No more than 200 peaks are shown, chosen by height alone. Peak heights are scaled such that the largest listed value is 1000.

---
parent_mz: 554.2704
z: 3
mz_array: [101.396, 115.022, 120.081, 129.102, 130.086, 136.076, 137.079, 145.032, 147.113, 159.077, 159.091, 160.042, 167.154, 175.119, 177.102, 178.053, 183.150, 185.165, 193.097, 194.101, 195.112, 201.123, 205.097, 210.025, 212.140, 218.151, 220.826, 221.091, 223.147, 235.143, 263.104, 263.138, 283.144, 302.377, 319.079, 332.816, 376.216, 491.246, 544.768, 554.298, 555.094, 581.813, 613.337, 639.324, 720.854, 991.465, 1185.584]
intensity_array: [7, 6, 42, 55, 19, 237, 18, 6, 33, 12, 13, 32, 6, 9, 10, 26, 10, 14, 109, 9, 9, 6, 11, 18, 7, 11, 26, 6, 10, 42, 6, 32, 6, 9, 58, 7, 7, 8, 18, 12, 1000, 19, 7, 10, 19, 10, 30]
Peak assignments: 147.113 y1; 218.151 y2; 376.216 y4; 491.246 y5; 581.813 y11²⁺; 639.324 y12²⁺; 720.854 y13²⁺; 221.091 b2; 129.102 y1-H2O; 130.086 y1-NH3; 201.123 y2-NH3; 193.097 a2; 159.077 AS internal; 263.104 FD internal; 120.081 F immonium; 136.076 Y immonium; 137.079 Y immonium 13C; 194.101 a2 13C
Top hit: GYYDSRPLAFDASAK
Certainty: 0.99
Alternatives: none close
Mods: none | Elemental formula: C75H109N19O24 | Calculated monoisotopic mass: 1659.7893 Da | Bond coverage: 7 of 14 | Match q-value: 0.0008 | Observed mass: 1659.789 Da

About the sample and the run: Digest: trypsin. Instrument used: Orbitrap Fusion. Charge deconvolution was applied to those fragments whose charge was readable.